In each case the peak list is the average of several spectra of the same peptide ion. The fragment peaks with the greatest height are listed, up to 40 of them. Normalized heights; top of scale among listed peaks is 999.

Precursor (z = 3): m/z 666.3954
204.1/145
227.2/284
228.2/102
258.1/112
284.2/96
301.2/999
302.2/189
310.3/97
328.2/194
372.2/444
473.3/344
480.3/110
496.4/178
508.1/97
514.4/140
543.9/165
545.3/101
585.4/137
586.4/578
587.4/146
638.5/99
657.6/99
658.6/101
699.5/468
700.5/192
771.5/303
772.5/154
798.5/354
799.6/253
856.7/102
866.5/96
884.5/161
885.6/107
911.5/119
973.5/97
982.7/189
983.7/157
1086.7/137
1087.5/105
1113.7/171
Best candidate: IVVSVAADIM(ox)ALVLLTAPGK - 99%
Elemental formula: C91H161N21O26S
Monoisotopic mass: 1996.1642 Da
Source protein: Glycine dehydrogenase (decarboxylating) (gcvP, P33195)
Position in protein: 241-260
Order not shown by the fragments: I1-M10, G19-K20
Fragment annotation: 204.1 y2, 284.2 y3-NH3 or a3, 301.2 y3, 372.2 y4, 473.3 y5, 480.3 b5-H2O, 543.9 b11²⁺, 586.4 y6, 587.4 y6 isotope, 699.5 y7, 700.5 y7 isotope, 798.5 y8, 911.5 y9, 982.7 y10, 1086.7 b11, 1087.5 b11 isotope

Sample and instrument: The biological source of the sample is Escherichia coli. Fragmented by HCD. Fragment masses are of low resolution, good to about 0.5 m/z.